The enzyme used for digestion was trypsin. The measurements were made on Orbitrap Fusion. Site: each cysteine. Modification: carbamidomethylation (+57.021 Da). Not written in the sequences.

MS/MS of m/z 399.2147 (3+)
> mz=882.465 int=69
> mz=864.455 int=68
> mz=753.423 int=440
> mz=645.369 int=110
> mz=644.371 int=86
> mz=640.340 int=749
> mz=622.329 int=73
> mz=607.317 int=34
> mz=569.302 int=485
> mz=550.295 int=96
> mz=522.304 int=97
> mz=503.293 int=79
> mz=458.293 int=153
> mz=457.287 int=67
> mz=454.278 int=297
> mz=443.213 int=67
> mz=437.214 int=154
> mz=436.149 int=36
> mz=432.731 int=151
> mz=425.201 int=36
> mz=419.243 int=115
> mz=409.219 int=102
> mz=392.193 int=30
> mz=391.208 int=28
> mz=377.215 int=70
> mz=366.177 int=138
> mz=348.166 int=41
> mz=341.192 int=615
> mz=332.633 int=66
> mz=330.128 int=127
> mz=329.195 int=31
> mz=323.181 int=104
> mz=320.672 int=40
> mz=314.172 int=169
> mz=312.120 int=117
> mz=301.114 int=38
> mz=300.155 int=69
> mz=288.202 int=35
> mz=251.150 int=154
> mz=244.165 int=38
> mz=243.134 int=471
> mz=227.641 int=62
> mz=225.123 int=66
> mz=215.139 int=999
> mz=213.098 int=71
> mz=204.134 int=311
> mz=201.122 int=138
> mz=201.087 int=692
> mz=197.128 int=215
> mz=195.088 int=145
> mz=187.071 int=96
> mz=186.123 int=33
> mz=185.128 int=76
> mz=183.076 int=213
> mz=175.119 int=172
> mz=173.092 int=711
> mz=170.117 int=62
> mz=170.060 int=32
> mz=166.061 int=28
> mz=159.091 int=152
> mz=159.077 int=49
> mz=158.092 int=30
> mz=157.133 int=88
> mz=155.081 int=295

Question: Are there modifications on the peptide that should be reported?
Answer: No, none.

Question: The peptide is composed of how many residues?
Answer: Residues: 11.

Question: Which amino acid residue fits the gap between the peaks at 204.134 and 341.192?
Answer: Difference 137.058, in line with histidine (H) (residue mass 137.059).

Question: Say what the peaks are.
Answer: 157.133 is int. LA-CO | 159.077 is int. AD-CO | 173.092 is int. EA-CO | 183.076 is int. EA-H2O | 185.128 is int. LA | 186.123 is y_2-H2O | 187.071 is int. AD | 195.088 is int. HG | 201.087 is int. EA | 204.134 is y_2 | 215.139 is a_2 | 225.123 is b_2-H2O | 227.641 is y_4++ | 243.134 is b_2 | 251.150 is int. LH | 300.155 is int. LAD | 312.120 is int. EAE-H2O | 314.172 is b_3 | 320.672 is y_6++ | 323.181 is y_3-H2O | 330.128 is int. EAE | 341.192 is y_3 | 366.177 is int. DLH | 377.215 is y_7++ | 425.201 is b_4-H2O | 432.731 is y_8-H2O++ | 437.214 is int. ADLH | 443.213 is b_4 | 454.278 is y_4 | 569.302 is y_5 | 622.329 is y_6-H2O | 640.340 is y_6 | 753.423 is y_7 | 864.455 is y_8-H2O | 882.465 is y_8

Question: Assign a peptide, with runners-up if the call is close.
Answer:
#1 LEAELADLHGK: confident, 99%

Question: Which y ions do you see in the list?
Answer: y2, y3, y4, y5, y6, y7 and y8.